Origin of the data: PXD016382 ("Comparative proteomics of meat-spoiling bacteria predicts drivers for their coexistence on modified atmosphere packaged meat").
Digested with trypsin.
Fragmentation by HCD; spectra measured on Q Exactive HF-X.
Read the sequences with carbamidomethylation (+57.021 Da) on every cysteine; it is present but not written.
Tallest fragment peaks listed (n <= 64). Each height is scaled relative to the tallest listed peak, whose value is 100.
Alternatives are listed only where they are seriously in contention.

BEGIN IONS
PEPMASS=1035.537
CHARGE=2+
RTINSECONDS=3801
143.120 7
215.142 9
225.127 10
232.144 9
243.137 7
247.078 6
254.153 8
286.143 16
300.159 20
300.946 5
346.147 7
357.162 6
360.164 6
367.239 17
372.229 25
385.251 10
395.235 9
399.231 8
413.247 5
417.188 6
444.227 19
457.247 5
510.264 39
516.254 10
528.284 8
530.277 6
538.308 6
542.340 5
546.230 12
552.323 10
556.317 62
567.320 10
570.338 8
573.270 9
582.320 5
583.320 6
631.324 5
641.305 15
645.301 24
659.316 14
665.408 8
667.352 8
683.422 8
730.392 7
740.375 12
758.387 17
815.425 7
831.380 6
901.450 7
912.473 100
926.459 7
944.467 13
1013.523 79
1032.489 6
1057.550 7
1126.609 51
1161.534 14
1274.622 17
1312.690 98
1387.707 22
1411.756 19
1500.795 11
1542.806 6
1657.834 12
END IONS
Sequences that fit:
* ELGIDMVWLTPMQPSPQK (0.99)
Mods: none
Elemental formula: C93H148N22O27S2
Backbone bonds with an ion: 12 of 17
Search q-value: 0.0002
Source protein: Alpha,alpha-phosphotrehalase (treC, A0A1D2LT62)
Position in protein: 42-59
Organism: Brochothrix thermosphacta
What each peak is:
a2: 215.142
b2-H2O: 225.127
b2: 243.137
int(DM): 247.078
int(GID): 286.143
b3: 300.159
int(DMV): 346.147
int(PMQ): 357.162
int(IDM): 360.164
y3: 372.229
a4: 385.251
b4-H2O: 395.235
int(LGID): 399.231
b4: 413.247
int(GIDM): 417.188
b5-H2O: 510.264
y5-H2O: 538.308
y5: 556.317
a6: 631.324
b6-H2O: 641.305
b6: 659.316
y6-NH3: 667.352
a7: 730.392
b7-H2O: 740.375
b7: 758.387
y7: 815.425
y8: 912.473
b8-H2O: 926.459
b8: 944.467
y9: 1013.523
b9: 1057.550
y10: 1126.609
y11: 1312.690
y12: 1411.756
y13: 1542.806
y14: 1657.834
Further peaks fit a co-eluting peptide: AIGGTGLIIIEMTNIEPDGR/2 at m/z 1035.56, with y2 232.144, y4 444.227, b6 457.247, y5 573.270, b8 683.422, y8 901.450, y9 1032.489, y10 1161.534, y11 1274.622, y12 1387.707, y13 1500.795